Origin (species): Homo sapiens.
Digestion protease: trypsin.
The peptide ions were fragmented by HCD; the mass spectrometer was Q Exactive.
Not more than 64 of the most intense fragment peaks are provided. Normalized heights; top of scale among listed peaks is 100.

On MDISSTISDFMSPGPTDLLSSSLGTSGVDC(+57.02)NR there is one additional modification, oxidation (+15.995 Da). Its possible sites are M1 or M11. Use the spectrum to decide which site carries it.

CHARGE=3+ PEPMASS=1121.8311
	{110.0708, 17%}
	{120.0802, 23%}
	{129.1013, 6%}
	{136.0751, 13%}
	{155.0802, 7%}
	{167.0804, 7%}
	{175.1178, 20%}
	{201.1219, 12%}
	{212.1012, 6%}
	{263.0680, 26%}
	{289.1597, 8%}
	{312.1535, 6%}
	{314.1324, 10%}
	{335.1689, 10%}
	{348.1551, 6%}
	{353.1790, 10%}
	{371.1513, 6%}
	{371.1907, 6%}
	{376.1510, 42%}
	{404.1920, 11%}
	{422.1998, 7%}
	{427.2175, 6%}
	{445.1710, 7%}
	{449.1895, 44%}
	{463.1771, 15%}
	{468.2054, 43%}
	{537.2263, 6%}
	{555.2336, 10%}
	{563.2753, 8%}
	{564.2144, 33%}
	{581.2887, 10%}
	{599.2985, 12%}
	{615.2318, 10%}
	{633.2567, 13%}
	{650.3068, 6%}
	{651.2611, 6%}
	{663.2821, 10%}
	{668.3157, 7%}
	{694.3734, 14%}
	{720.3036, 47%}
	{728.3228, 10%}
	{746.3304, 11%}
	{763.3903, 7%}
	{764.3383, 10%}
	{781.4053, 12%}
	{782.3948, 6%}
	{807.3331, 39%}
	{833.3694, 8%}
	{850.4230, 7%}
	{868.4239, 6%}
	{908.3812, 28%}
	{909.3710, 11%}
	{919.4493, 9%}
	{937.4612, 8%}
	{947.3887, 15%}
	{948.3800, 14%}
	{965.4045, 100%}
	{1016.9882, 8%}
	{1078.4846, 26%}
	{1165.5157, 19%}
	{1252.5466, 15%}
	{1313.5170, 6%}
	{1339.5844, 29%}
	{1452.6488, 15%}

The location is M1: M(+15.99)DISSTISDFMSPGPTDLLSSSLGTSGVDC(+57.02)NR. Compatible with b2 at 263.0680, b3 at 376.1510 and b4 at 463.1771: M1. Not compatible: M11.

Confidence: 0.90
Peaks accounted for: y9 = 965.4045, y6 = 720.3036, y3 = 449.1895, int. PGPTD = 468.2054, b3 = 376.1510, y7 = 807.3331, y4 = 564.2144, y13 = 1339.5844, y8 = 908.3812, y10 = 1078.4846, b2 = 263.0680, Imm-F = 120.0802, y1 = 175.1178, y11 = 1165.5157, y9-18 = 947.3887, b4 = 463.1771, y12 = 1252.5466, y14 = 1452.6488, b6-18 = 633.2567, int. IS = 201.1219, b7-18 = 746.3304, int. PTD = 314.1324, int. PGPTDL = 581.2887, y5 = 663.2821, b7 = 764.3383, int. PGPT = 353.1790, y2 = 289.1597, b8-18 = 833.3694, b4-18 = 445.1710, int. PG = 155.0802, int. PTDL = 427.2175, int. GPTD = 371.1513, b6 = 651.2611, b3-64 = 312.1535, b12-18 = 1313.5170, a3 = 348.1551